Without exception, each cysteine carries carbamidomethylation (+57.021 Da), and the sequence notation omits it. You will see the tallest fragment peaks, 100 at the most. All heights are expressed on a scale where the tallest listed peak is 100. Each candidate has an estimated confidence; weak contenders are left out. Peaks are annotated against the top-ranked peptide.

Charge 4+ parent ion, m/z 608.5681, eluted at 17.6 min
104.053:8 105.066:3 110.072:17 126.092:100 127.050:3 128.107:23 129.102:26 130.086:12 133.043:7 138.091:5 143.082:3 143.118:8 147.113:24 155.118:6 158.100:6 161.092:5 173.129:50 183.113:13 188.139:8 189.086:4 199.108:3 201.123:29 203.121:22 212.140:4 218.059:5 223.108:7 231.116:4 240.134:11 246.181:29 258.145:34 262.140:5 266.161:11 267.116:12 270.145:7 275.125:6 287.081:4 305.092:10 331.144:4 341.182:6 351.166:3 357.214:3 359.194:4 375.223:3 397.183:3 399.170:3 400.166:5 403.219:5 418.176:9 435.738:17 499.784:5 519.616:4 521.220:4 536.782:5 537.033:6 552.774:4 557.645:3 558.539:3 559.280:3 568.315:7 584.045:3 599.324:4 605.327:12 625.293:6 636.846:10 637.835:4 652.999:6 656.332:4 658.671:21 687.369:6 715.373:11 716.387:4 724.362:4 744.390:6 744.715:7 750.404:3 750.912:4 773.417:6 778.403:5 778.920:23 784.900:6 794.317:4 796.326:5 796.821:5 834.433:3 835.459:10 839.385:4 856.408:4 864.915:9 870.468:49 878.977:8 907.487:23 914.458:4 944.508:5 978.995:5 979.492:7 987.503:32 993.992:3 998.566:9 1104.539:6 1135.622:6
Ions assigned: 147.113 y1 +K | 246.181 y2 +V | 375.223 y3 +E | 773.417 y8 | 870.468 y9 +P | 435.738 y9 2+ | 998.566 y10 +K | 499.784 y10 2+ | 1135.622 y11 +H | 568.315 y11 2+ | 636.846 y12 2+ +H | 750.404 y14 2+ +NI | 778.920 y15 2+ +G | 519.616 y15 3+ | 835.459 y16 2+ +L | 878.977 y17 2+ +S | 907.487 y18 2+ +G | 605.327 y18 3+ | 987.503 y19 2+ +C | 658.671 y19 3+ | 715.373 y20 3+ +K[Acetyl] | 536.782 y20 4+ | 744.390 y21 3+ +S | 558.539 y21 4+ | 201.123 b2 +VT | 979.492 b19 2+ | 129.102 y1-H2O | 130.086 y1-NH3 | 357.214 y3-H2O | 978.995 y19-NH3 2+ | 183.113 b2-H2O | 270.145 b3-H2O | 173.129 a2 | 161.092 int TS-CO | 189.086 int TS | 218.059 int CG | 240.134 int SK[Acetyl]-H2O | 258.145 int SK[Acetyl] | 266.161 int HK | 275.125 int HH | 287.081 int CGS-H2O | 305.092 int CGS | 331.144 int K[Acetyl]C | 341.182 int TSK[Acetyl]-H2O | 359.194 int TSK[Acetyl] | 397.183 int PGGGQ | 400.166 int SK[Acetyl]C-H2O | 403.219 int HHK | 418.176 int SK[Acetyl]C | 110.072 imm. H | 126.092 imm. K(ac)-NH3 | 133.043 imm. C(cam) | 143.118 imm. K(ac) | 537.033 y20 4+ isotope | 750.912 y14 2+ isotope
Call: VTSK[Acetyl]CGSLGNIHHKPGGGQVEVK [very likely]
Modified residues: acetylation on K4
Chemical formula: C103H171N33O33S
Calculated mass: 2430.2438 Da
Precursor error: -0.2 ppm
Share of listed intensity explained: 75%
Backbone bonds with an ion: 17 of 22
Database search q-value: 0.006
Protein match: Microtubule-associated protein tau (MAPT, P10636)
Position in protein: 635-657
Observed mass: 2430.243 Da
Order not fixed by the main ion series: V1-T2, N10-I11, G16-Q19

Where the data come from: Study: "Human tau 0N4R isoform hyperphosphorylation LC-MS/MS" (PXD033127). In terms of species, the sample is from Homo sapiens. Protease for the digest: trypsin. Spectra were acquired on Q Exactive.